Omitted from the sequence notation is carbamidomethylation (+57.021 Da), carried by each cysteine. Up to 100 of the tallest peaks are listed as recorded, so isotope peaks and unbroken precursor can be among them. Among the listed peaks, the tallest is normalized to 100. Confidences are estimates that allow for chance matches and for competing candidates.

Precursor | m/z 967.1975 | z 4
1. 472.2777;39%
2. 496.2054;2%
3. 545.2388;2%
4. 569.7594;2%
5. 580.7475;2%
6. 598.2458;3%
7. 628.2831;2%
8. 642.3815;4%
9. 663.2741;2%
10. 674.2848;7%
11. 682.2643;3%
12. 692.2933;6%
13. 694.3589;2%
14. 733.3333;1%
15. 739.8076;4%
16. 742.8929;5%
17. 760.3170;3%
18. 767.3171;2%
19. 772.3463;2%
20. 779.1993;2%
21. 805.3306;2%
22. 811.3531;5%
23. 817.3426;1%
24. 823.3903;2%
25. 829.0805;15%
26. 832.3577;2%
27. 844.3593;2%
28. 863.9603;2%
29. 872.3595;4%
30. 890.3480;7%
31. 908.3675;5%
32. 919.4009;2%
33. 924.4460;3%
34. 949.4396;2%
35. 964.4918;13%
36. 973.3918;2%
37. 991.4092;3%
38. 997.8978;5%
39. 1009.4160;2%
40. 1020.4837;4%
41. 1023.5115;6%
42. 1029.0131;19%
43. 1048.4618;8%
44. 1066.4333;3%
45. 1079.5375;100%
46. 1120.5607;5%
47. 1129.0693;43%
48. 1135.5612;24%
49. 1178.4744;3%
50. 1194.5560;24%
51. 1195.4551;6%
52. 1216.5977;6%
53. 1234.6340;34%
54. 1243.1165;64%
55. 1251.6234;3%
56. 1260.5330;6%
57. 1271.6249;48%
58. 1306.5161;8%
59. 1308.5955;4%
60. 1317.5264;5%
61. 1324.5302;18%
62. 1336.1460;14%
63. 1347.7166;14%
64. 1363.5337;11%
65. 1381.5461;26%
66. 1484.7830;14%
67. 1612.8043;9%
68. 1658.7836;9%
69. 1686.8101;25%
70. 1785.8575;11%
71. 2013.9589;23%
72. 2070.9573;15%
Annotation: 472.2777 = y4; 642.3815 = y6 +GI; 1135.5612 = y10; 1234.6340 = y11 +V; 1347.7166 = y12 +I; 1484.7830 = y13 +H; 742.8929 = y13²⁺; 964.4918 = y17²⁺; 1029.0131 = y18²⁺ +E; 1079.5375 = y19²⁺ +T; 1129.0693 = y20²⁺ +V; 1243.1165 = y22²⁺ +PM; 829.0805 = y22³⁺; 1271.6249 = y23²⁺ +G; 1336.1460 = y24²⁺ +E; 692.2933 = b6; 908.3675 = b8 +SE; 1009.4160 = b9 +T; 1066.4333 = b10 +G; 598.2458 = b11²⁺ +E; 1324.5302 = b12 +E; 1381.5461 = b13 +G; 739.8076 = b14²⁺ +P; 805.3306 = b15²⁺ +M; 1120.5607 = y20-NH3²⁺; 545.2388 = b5-H2O; 674.2848 = b6-H2O; 890.3480 = b8-H2O; 991.4092 = b9-H2O; 496.2054 = b9-H2O²⁺; 1306.5161 = b12-H2O; 1363.5337 = b13-H2O; 682.2643 = b13-H2O²⁺
Candidates:
- EM(+15.99)SKAESETGEEGPMVTESDIQHIVSSW(+31.99)TGIPVEK (fairly confident)
Modifications: oxidation on M2 and dioxidation on W28
Precursor mass error: +1.3 ppm
Intensity explained: 72%
Cleavages seen: 18 of 34
Taxon: Arabidopsis thaliana
Stretches of unproven order: E1-E6, S7-E8, S19-Q22, S26-T29, G30-I31, P32-K35

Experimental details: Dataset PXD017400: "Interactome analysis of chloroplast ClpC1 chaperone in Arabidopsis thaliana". Derived from Arabidopsis thaliana. enzyme=trypsin. Acquired on Q Exactive.